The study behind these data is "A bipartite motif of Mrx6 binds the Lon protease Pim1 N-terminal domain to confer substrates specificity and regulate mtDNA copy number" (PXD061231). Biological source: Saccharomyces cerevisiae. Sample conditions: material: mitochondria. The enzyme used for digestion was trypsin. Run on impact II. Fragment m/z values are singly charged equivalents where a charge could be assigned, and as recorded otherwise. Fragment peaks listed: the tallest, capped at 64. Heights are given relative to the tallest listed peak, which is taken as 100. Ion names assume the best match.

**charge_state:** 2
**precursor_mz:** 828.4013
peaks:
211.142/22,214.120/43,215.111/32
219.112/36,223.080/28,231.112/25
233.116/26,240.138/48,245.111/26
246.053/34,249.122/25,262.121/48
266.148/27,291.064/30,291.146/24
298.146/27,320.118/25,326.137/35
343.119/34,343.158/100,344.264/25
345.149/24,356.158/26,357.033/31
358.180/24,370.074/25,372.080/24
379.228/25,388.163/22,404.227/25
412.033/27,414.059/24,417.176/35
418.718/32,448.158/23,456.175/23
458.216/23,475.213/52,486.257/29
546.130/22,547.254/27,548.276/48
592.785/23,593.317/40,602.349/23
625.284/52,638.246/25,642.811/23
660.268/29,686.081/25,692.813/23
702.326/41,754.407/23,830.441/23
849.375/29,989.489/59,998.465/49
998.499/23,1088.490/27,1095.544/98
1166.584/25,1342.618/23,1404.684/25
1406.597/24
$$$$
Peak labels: 625.284 [y5], 998.499 [y8 +PYL], 1095.544 [y9 +P], 548.276 [y9^2], 1166.584 [y10 +A], 214.120 [b2 +NV], 343.158 [b3 +E], 326.137 [b3-17], 358.180 [internal-PPY]
Best hit: NVEFAPPYLDDFTK
ID confidence: high
Modifications: none
Formula: C78H110N16O24
Error: +0.1 ppm
Intensity explained: 22%
Cleavages seen: 6 of 13
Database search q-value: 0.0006
Source protein: Small ribosomal subunit protein uS5m (MRPS5, P33759)
Precursor neutral mass: 1654.788 Da
Residues whose order the peaks leave open: N1-V2, P7-L9, D10-K14